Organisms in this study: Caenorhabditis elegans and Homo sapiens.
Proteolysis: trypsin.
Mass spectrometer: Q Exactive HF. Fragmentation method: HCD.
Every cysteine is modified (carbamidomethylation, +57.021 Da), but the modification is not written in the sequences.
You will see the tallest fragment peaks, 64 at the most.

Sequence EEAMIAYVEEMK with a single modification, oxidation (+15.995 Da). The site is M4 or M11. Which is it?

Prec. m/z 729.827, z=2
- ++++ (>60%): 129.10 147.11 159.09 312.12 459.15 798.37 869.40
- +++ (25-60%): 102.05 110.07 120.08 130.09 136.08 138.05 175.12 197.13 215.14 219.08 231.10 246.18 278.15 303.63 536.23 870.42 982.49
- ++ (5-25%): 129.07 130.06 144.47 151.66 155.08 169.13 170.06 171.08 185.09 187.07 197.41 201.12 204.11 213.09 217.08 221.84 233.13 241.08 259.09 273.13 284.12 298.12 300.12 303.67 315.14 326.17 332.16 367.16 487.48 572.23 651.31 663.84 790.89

The modification is assigned to M4: EEAM[+15.9949]IAYVEEMK. M4, not M11, is consistent with y6 at 798.37, y7 at 869.40 and y8 at 982.49.

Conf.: 99%
Peak annotations: 147.11 is y1, 278.15 is y2, 536.23 is y4, 798.37 is y6, 869.40 is y7, 982.49 is y8, 259.09 is b2, 129.10 is y1-H2O, 130.09 is y1-NH3, 241.08 is b2-H2O, 312.12 is b3-H2O, 459.15 is b4-H2O, 572.23 is b5-H2O, 102.05 is a1, 231.10 is a2, 332.16 is internal AM[+15.9949]I, 136.08 is imm. Y